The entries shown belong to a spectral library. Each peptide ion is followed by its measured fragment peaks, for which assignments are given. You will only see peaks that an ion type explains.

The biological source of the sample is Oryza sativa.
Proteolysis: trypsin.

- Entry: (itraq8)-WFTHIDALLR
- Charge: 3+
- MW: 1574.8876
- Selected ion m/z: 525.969
Peak m/z     rel_int      Ion
--------------------------------------
110.073      100          immonium H
158.094      13           y1-NH3
159.094      18           immonium W
175.121      38           y1
185.130      5            int(AL)
211.118      4            int(TH-CO)
223.156      15           int(HI-CO)
229.120      22           int(ID)
239.116      8            int(TH)
251.151      6            int(HI)
271.178      18           y2-NH3
288.207      6            y2
300.158      25           int(IDA)
305.212      8            whole tag
401.289      5            y3
413.239      5            int(IDAL)
437.214      5            int(HIDA)
463.291      17           a1
472.329      55           y4
491.289      40           b1
552.793      6            b6^2
570.329      4            y5-NH3
587.354      70           y5
610.379      6            a2
638.359      27           b2
700.440      44           y6
721.397      16           b3-H2O
739.417      8            b3
837.493      7            y7
858.464      4            b4-H2O
876.466      10           b4
938.560      4            y8
//
Confidence: 99%

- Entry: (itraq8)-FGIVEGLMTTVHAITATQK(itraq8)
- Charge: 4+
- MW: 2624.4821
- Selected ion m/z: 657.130
Peak m/z     rel_int      Ion
--------------------------------------
104.053      7            immonium M
110.071      26           immonium H
181.109      7            int(HA-CO)
201.125      6            int(TV)
209.102      21           int(HA)
229.118      9            int(VE)
237.135      9            int(VH)
305.210      11           whole tag
308.173      8            int(VHA)
322.189      7            int(HAI)
424.287      8            a1
451.313      44           y1
452.287      22           b1
481.309      6            a2
509.301      100          b2
561.366      7            y2-H2O
562.351      16           y2-NH3
579.388      6            y2
594.400      19           a3
622.387      95           b3
680.419      10           y3
721.450      20           b4
795.422      6            b12^2
850.485      6            b5
852.509      5            y5
907.532      36           b6
965.582      6            y6
1020.601     5            b7
1173.686     5            y8
1660.896     9            b13
//
Confidence: 99%